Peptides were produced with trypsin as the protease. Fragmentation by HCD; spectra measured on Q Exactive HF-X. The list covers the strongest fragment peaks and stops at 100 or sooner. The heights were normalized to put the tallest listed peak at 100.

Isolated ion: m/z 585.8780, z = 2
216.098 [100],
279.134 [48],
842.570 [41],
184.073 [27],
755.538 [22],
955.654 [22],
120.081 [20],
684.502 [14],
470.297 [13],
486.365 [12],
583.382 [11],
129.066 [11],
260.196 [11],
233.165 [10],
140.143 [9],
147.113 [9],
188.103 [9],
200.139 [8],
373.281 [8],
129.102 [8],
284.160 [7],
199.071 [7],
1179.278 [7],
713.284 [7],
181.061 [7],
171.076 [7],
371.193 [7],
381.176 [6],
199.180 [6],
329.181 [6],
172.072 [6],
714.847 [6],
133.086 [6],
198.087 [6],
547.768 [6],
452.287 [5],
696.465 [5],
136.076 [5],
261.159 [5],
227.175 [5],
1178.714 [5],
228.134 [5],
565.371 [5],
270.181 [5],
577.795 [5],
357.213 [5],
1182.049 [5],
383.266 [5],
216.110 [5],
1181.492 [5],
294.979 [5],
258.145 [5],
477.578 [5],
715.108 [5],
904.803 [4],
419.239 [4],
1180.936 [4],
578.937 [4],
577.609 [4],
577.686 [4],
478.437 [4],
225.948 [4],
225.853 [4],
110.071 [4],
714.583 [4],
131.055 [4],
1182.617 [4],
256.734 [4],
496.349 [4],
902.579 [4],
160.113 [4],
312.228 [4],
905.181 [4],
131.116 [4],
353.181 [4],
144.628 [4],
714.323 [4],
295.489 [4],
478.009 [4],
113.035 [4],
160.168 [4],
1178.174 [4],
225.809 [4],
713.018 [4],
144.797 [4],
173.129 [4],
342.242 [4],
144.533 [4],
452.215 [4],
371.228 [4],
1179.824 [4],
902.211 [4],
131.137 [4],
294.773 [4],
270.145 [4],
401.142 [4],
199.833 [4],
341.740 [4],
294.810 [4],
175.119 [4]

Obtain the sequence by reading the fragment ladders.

In neutral form, the 2+ precursor at m/z 585.8780 has a mass of 1169.741 Da.

y ions, from the C-terminus, starting at water plus a proton (19.018):
y1 147.113: +128.095 = K
y2 260.196: +113.083 = L/I
y3 373.281: +113.085 = L/I
y4 486.365: +113.084 = L/I
y6 684.502: +198.137 = possibly V + V
y7 755.538: +71.036 = A
y8 842.570: +87.032 = S
y9 955.654: +113.084 = L/I
From the final y ion to the full peptide (MH+): 215.09 = a gap that may be N + T, or Q + S (this step gives no order)

The b-ion series, read from the N-terminus, with a start of 1.007 (one proton):
b2 216.098: +215.091 = a gap that may be N + T, or Q + S (this step gives no order)
b3 329.181: +113.083 = L/I

Partial sequence: [215.091]LSA[198.137]LLLK. Each L may be isoleucine.

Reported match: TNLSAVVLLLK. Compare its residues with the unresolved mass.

TN weighs 215.091, for the gap of 215.091.
VV weighs 198.137, for the gap of 198.137.
Whole peptide: calculated 1169.738 Da, measured 1169.741.

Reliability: 99%
Assignments:
b2	216.098
y8	842.570
y7	755.538
y9	955.654
y6	684.502
y4	486.365
y2	260.196
y1	147.113
a2	188.103
y3	373.281
y1-H2O	129.102
b2-NH3	199.071
b3	329.181
b2-H2O	198.087
internal AVV	270.181
internal SAVV	357.213
internal AVVL	383.266
internal SAV	258.145
internal VVL	312.228
internal LSAV	371.228